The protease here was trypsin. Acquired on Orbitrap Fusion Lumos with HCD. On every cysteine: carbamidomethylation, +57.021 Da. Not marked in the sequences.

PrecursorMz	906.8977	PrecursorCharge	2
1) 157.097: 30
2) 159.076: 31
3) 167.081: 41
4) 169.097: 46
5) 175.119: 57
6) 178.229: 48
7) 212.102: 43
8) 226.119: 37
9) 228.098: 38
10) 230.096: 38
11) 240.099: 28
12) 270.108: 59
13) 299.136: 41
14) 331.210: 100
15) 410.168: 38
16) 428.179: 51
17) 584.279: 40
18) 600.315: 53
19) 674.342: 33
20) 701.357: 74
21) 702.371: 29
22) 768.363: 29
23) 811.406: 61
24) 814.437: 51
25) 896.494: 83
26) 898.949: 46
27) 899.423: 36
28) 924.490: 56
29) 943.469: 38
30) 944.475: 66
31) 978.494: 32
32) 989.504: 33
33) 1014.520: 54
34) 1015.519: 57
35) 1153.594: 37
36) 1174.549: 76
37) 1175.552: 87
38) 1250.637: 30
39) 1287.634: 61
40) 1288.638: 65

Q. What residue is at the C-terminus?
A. That is arginine (R).

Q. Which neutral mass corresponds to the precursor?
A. With 1.00728 as the proton mass, (m/z − 1.00728) × 2 = 1811.781 Da.

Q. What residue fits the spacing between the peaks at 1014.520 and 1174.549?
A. The distance between the peaks is 160.029, which fits the residue mass of cysteine (C) with carbamidomethylation, 160.031.

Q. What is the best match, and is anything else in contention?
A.
1) TGS[+79.9663]AELCAEITGPDGVR - 0.95

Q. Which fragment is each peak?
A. 159.076 = b2+ | 175.119 = y1+ | 228.098 = b3-H3PO4+ | 270.108 = internal GPD | 299.136 = b4-H3PO4+ | 331.210 = y3+ | 428.179 = b5-H3PO4+ | 600.315 = y6+ | 701.357 = y7+ | 814.437 = y8+ | 1014.520 = y10+ | 1015.519 = y10+ isotope | 1174.549 = y11+ | 1175.552 = y11+ isotope | 1287.634 = y12+ | 1288.638 = y12+ isotope

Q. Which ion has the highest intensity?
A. The ion observed at m/z 331.210 is y3+. It represents the last 3 residues (GVR), charge 1+.

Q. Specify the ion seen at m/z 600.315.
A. Identity of m/z 600.315: y6+ - the last 6 residues (GPDGVR), charge 1+.

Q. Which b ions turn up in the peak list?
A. b2.

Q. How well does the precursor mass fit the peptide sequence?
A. The deviation from the calculated m/z of 906.8953 is +2.6 ppm.